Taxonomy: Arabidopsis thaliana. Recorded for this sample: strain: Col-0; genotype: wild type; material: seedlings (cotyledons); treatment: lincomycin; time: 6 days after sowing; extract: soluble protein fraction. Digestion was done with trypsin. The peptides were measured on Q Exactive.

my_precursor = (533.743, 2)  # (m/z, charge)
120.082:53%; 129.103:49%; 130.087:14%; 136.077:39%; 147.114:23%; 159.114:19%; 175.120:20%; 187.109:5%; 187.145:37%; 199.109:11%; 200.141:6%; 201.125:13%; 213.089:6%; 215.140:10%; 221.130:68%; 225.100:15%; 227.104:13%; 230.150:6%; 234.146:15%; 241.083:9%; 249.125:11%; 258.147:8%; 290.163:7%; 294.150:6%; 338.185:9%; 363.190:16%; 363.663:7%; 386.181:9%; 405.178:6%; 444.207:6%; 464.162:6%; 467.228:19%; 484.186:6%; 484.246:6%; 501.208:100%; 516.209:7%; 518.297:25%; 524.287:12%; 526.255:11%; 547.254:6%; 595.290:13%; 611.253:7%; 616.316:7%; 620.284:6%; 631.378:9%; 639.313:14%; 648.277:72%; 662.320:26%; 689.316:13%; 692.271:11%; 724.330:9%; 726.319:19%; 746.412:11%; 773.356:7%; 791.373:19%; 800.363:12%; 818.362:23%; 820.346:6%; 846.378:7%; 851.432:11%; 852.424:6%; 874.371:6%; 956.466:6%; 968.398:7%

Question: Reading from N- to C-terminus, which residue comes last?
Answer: That is lysine (K).

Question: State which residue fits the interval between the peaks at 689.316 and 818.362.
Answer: With a residue mass of 129.043, glutamate (E) matches the gap of 129.046.

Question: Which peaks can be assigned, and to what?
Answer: 147.11 = y1, 363.19 = y3, 526.26 = y4, 689.32 = y5, 818.36 = y6, 249.13 = b2, 129.10 = y1-H2O, 130.09 = y1-NH3, 258.15 = y2-H2O, 221.13 = a2, 120.08 = imm F, 136.08 = imm Y

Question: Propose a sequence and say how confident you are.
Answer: TFEYYSEK
How sure: 99%

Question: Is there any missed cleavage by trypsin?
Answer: The peptide contains none.

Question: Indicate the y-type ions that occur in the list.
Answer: y1, y3, y4, y5 and y6.